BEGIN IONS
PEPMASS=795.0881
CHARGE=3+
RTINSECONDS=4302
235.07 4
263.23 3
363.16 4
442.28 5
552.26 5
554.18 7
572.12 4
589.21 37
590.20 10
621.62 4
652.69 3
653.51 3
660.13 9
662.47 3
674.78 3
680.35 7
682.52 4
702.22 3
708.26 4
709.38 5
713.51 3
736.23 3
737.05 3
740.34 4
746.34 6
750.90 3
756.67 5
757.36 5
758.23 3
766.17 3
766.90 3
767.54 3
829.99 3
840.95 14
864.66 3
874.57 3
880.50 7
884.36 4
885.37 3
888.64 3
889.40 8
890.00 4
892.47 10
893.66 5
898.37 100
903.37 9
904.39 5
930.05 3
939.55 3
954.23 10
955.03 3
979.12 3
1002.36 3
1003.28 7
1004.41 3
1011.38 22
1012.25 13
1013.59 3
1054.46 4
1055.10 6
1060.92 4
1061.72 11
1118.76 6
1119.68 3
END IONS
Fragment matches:
a2	235.07
b2	263.23
y3	363.16
y5	589.21
y5 iso1	590.20
b7-H2O	757.36
b7-H2O iso1	758.23
b16-H2O++ or b16-NH3++	889.40
b16++	898.37
b8	903.37
b8 iso1	904.39
y17++	954.23
b18++ or y18++	1011.38
b20++	1118.76
Possible sequences:
#1 DFVDGKLQPKIKSQPIPESQE (confidence 99%)
PTMs: none | Formula: C106H171N27O35 | Monoisotopic mass: 2382.2431 Da | Precursor mass error: -0.3 ppm | Explained intensity: 50% | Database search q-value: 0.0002 | Organism: Schizosaccharomyces pombe

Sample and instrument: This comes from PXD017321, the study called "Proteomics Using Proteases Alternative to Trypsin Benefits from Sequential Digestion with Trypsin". In terms of species, the sample is from Schizosaccharomyces pombe OY26. Recorded for this sample: strain: oy26; material: whole cell lysate; extract: in-gel digest with AspN. Proteolysis: Asp-N. These are CID spectra acquired on LTQ Orbitrap Elite. Fragment m/z values are accurate only to about 0.5.